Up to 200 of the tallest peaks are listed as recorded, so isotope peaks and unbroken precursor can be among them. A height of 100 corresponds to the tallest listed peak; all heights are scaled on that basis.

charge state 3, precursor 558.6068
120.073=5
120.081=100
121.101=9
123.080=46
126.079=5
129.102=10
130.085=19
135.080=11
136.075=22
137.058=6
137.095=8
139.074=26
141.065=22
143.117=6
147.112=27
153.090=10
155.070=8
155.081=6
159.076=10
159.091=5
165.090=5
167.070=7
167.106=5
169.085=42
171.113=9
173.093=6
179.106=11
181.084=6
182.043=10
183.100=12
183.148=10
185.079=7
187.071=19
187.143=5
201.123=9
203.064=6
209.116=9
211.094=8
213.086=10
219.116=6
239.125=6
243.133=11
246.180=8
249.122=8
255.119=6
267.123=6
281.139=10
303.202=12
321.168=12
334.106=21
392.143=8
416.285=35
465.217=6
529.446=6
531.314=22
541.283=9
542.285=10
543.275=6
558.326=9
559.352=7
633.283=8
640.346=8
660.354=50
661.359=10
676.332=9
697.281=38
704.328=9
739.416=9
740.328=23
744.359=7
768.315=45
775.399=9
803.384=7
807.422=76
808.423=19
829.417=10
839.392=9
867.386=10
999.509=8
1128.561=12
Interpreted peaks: y(1) +K (147.112), y(2) +V (246.180), y(3) +G (303.202), y(4) +L (416.285), y(5) +D (531.314), y(6) +E (660.354), y(7) +F (807.422), y(10) +E[Cation:Na]AV (1128.561), b(2) +AD (187.071), b(3) +M[Oxidation] (334.106), b(6) +VIE[Cation:Na] (697.281), b(7) +A (768.315), b(8) +V (867.386), y(1)-H2O (129.102), y(1)-NH3 (130.085), b(6)-CH4SO (633.283), b(8)-CH4SO (803.384), a(2) (159.076), a(7) (740.328), a(8) (839.392), int AV-CO (143.117), int AV (171.113), int FED (392.143), imm. F (120.081), y(6) 13C (661.359), y(7) 13C (808.423)
Assignment: ADM[Oxidation]VIEAVFEDLGVK, carrying a sodium ion in place of a proton (+21.982 Da) at an undetermined site
Match confidence: 0.90
Protein's organism: Mus musculus; Measured neutral mass: 1672.799 Da

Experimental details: Source organism: Mus musculus. Proteins were digested with trypsin. Instrument used: Q Exactive. Fragmentation used: HCD.